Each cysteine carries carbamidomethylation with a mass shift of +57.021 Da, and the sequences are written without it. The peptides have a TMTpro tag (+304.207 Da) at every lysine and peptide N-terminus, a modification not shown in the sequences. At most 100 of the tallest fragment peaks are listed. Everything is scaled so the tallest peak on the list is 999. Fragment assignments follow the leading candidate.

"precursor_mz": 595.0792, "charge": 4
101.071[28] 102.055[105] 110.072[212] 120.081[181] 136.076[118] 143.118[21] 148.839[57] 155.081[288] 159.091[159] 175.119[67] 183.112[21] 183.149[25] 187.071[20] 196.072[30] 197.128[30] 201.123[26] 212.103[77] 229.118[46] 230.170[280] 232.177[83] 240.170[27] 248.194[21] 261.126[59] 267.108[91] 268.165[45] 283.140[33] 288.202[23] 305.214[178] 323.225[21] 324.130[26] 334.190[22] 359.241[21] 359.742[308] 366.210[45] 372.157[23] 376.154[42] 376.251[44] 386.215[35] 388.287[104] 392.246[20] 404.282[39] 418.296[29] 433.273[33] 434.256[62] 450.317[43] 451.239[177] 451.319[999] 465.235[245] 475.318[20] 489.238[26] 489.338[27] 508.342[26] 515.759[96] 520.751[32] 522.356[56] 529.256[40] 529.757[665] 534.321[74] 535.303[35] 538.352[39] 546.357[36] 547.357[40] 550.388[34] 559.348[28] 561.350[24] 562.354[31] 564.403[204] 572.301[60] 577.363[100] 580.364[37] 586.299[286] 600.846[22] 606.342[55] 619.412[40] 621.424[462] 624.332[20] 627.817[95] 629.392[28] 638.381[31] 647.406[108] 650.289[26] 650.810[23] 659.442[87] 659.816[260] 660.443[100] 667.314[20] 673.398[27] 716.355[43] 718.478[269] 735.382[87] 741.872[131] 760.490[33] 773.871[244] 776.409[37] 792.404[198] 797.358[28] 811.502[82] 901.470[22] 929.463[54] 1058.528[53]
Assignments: 451.319 = y1 | 529.757 = b7 2+ | 621.424 = y3 | 359.742 = y4 2+ | 155.081 = internal-PG | 586.299 = b8 2+ | 718.478 = y4 | 659.816 = b9 2+ | 465.235 = b6 2+ | 773.871 = b11 2+ | 110.072 = Imm-H | 564.403 = y2 | 792.404 = b5 | 305.214 = intact tag | 102.055 = Imm-E | 267.108 = internal-HE | 735.382 = b4 | 434.256 = b1 | 261.126 = internal-IM(+15.99) | 606.342 = b3 | 929.463 = b6 | 229.118 = internal-LD | 268.165 = internal-IPG | 716.355 = b10 2+ | 376.154 = internal-M(+15.99)LD | 535.303 = b2 | 520.751 = b7-H2O 2+ | 489.238 = internal-IM(+15.99)LD | 201.123 = internal-LD-CO | 324.130 = internal-EGH | 650.810 = b9-H2O 2+ | 901.470 = a6 | 187.071 = internal-EG
Possible sequences: {"ETAEGHEIM(+15.99)LDIPGLK": "99%"}
Molecular formula: C92[13C]14H175N21[15N]4O33S | Calculated mass: 2376.2856 Da | Intensity explained: 61% | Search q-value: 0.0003 | Precursor neutral mass: 2376.288 Da | Residues the ladder does not order: none

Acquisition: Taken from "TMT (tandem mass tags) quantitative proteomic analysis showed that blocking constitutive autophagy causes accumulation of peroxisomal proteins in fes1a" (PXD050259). Sampled organism(s): Arabidopsis thaliana. Conditions of this sample: material: seedlings; medium: MS solid medium. The protease used was trypsin. Mass spectrometer Q Exactive HF, fragmentation HCD.